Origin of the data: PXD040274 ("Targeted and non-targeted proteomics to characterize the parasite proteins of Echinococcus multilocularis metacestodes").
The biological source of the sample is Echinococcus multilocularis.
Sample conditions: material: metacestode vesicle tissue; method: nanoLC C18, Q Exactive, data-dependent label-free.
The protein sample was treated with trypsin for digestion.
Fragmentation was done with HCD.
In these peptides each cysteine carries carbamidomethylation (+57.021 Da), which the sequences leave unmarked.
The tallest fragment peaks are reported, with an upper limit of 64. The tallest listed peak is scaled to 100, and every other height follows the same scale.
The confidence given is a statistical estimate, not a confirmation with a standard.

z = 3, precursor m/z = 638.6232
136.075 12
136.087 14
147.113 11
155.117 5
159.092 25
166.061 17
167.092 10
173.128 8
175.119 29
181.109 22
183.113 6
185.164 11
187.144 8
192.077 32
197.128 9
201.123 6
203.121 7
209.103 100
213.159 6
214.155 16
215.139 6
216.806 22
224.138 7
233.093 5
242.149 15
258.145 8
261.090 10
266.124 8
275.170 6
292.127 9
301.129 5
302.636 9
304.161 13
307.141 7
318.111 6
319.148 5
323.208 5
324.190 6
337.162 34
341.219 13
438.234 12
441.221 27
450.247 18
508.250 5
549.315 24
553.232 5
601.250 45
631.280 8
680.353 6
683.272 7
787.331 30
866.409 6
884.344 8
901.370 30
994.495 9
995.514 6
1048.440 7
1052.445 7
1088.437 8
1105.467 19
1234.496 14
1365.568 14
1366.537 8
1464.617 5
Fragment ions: imm(W) at 159.09, y1 at 175.12, a2 at 181.11, internal LV-CO at 185.16, b2 at 209.10, internal LV at 213.16, internal QL-CO at 214.16, internal ME-CO at 233.09, internal QL at 242.15, internal ME at 261.09, internal HQ at 266.12, y4-H2O++ at 292.13, y4++ at 301.13, y2 at 304.16, internal MEG at 318.11, b3-H2O at 319.15, b3 at 337.16, internal QLV at 341.22, y3 at 441.22, b4 at 450.25, b5 at 549.32, y8++ at 553.23, y4 at 601.25, b6 at 680.35, y10++ at 683.27, y5 at 787.33, b8 at 866.41, y6-NH3 at 884.34, y6 at 901.37, y7 at 1048.44, y8-NH3 at 1088.44, y8 at 1105.47, y9 at 1234.50, y11 at 1464.62
What it could be:
1. AHQLVMEGFNWCHER (prob. 99%)
Molecular formula: C83H120N26O23S2
Calculated monoisotopic mass: 1912.8461 Da
Matched intensity: 67%
Bonds covered: 13 of 14
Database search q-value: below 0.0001
Protein: Serine/threonine-protein phosphatase (EmuJ_001106500, A0A068YEU6)
Organism: Echinococcus multilocularis
Order not shown by the fragments: A1-H2